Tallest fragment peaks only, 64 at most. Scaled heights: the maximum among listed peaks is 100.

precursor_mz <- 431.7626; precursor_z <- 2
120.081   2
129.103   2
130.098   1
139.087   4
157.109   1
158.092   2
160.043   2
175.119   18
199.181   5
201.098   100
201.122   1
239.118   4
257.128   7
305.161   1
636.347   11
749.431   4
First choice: ILGGTVFR
Assignment confidence: 85%
Mods: none
Chemical formula: C40H67N11O10
Theoretical neutral mass: 861.5072 Da
Precursor mass error: +3.9 ppm
Cleavages seen: 3 of 7
Precursor neutral mass: 861.511 Da
Stretches of unproven order: G3-F7
Assignments:
120.081	immonium F
157.109	y1-H2O
158.092	y1-NH3
175.119	y1
199.181	a2
305.161	y2-NH3
636.347	y6
749.431	y7

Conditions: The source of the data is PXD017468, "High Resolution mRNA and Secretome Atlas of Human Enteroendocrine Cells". Sample: Homo sapiens. Sample details: material: organoid conditioned medium; treatment: forskolin; dose: 10 µM; time: 24 h secretion after 5 days differentiation; extract: 10 kDa filtrate, endogenous peptides. Proteolysis was carried out with trypsin. Fragmentation was carried out by HCD, with Q Exactive HF as the instrument.